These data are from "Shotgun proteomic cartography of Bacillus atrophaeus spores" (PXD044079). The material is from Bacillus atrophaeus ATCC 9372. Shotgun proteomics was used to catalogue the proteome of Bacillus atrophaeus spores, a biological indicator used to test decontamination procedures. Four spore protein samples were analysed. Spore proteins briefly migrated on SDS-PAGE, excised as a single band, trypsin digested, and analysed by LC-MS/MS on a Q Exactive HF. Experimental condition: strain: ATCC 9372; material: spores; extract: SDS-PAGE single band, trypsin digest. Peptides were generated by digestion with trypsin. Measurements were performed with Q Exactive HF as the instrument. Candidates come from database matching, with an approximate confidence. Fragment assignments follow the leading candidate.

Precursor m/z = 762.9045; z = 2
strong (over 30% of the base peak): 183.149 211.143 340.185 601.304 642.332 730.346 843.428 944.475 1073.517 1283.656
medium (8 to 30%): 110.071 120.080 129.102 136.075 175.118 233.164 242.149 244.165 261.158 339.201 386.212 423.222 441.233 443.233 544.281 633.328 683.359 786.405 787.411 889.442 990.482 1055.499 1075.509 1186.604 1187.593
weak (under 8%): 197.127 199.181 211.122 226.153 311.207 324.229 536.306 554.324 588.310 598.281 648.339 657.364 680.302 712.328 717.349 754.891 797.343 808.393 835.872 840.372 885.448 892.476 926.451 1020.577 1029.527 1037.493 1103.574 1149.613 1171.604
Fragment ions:
y1	175.118
y4	386.212
y5	443.233
y6	544.281
y7	601.304
y8	730.346
y9	843.428
y10	944.475
y11	1073.517
y12	1186.604
y13	1283.656
y13^2	642.332
b3	242.149
b4	339.201
y8-H2O	712.328
y11-H2O	1055.499
y13-H2O^2	633.328
a4	311.207
int IP-CO	183.149
int IP	211.143
int IPI	324.229
int PIE	340.185
int PIET	441.233
int PIETLE	683.359
Shortlist: {"AGIPIETLEGTGPGGR": "99%"}
Modifications: none
Elemental formula: C65H109N19O23
Error: +0.0 ppm
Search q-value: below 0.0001
Protein's organism: Bacillus atrophaeus